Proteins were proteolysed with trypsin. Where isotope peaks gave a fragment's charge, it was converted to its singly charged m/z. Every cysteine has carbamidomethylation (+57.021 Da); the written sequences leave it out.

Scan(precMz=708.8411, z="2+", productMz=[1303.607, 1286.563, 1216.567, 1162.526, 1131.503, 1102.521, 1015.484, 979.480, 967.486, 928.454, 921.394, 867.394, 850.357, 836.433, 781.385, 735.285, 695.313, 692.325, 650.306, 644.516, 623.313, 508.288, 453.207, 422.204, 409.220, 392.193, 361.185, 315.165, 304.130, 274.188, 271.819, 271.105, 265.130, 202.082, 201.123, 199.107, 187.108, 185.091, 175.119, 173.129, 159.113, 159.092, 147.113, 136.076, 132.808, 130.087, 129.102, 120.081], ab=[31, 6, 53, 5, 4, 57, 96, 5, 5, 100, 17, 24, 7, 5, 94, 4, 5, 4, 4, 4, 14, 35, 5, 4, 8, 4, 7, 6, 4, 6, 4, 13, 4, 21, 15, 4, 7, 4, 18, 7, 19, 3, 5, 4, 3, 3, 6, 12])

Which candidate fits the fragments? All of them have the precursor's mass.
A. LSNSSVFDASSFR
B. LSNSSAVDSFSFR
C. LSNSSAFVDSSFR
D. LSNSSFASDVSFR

Answer: D, LSNSSFASDVSFR.

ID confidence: confident
Annotated peaks: 120.081 immonium F, 159.113 int VS-CO, 173.129 a2, 175.119 y1, 187.108 int VS, 201.123 b2, 202.082 int SN, 315.165 b3, 392.193 y3-NH3, 409.220 y3, 508.288 y4, 623.313 y5, 781.385 y7, 928.454 y8, 1015.484 y9, 1102.521 y10, 1216.567 y11, 1286.563 y12-NH3, 1303.607 y12